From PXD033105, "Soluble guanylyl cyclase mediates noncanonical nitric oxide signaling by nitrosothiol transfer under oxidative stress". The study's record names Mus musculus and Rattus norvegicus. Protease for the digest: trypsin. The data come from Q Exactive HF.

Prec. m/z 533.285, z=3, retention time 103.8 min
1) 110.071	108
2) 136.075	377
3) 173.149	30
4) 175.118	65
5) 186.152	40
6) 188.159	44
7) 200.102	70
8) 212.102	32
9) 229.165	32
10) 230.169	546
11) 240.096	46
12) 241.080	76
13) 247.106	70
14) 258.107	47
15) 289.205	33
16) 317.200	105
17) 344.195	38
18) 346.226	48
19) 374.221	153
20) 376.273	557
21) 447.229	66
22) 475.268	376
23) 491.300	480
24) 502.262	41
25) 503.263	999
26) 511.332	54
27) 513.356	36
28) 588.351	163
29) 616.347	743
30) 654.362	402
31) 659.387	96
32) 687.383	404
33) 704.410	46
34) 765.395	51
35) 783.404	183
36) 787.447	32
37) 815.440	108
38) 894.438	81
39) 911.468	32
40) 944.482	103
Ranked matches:
  [+229.1629]-SGELAQEYDK[+229.1629] | secure
PTMs: a TMT 6/10/11-plex tag on the N-terminus and a TMT 6/10/11-plex tag on K10
Molecular formula: C64[13C]8H114N14[15N]2O24
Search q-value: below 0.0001
Observed mass: 1596.833 Da
Stretches of unproven order: none
Explained peaks: 376.27: y1+, 491.30: y2+, 654.36: y3+, 783.40: y4+, 911.47: y5+, 317.20: b1+, 374.22: b2+, 503.26: b3+, 616.35: b4+, 687.38: b5+, 815.44: b6+, 944.48: b7+, 765.40: y4-H2O+, 894.44: y5-NH3+, 447.23: y5-H2O++, 289.21: a1+, 346.23: a2+, 475.27: a3+, 588.35: a4+, 659.39: a5+, 787.45: a6+, 200.10: int. AQ, 240.10: int. QE-H2O, 258.11: int. QE, 136.08: immonium Y, 230.17: intact tag